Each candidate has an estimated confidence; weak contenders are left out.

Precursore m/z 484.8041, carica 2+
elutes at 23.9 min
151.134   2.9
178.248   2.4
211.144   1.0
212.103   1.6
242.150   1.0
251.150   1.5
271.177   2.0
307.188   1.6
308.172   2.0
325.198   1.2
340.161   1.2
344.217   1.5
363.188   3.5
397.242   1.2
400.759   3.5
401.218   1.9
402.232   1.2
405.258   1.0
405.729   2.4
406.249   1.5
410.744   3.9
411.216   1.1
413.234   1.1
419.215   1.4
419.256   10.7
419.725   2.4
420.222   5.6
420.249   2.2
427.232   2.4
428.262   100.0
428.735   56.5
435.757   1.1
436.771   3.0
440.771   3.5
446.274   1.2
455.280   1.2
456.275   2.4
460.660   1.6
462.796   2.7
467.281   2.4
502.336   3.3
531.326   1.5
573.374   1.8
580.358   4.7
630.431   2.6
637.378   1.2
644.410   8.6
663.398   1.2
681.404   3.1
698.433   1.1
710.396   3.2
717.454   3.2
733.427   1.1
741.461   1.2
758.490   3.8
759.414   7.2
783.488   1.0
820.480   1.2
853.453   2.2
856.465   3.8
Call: APRAALTRL
Reliability: 0.99
Calculated monoisotopic mass: 967.5927 Da
Intensity explained: 18%
Source protein: Conserved oligomeric Golgi complex subunit 7 (COG7, P83436)
Residues: 566-574
Order taken from the database: A1-P2
What each peak is: 502.336: y4; 573.374: y5; 644.410: y6; 400.759: y7++; 325.198: b3; 580.358: b6; 681.404: b7; 419.256: b8++; 271.177: y2-NH3; 783.488: y7-NH3; 440.771: y8-NH3++; 307.188: b3-H2O; 308.172: b3-NH3; 663.398: b7-H2O; 820.480: b8-NH3; 410.744: b8-NH3++

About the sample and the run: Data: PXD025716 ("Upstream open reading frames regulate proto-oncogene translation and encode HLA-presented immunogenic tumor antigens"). The sample originates from Homo sapiens. Experimental condition: material: CD34-enriched hematopoietic progenitor cells from mobilized blood; clinical group: benign (no hematological malignancy); extract: HLA class I peptides (W6/32 immunoaffinity); method: nano-LC-MS/MS, Orbitrap Fusion Lumos, CID, positive. The peptides were not produced by a protease digestion step. Peptide fragmentation: CID.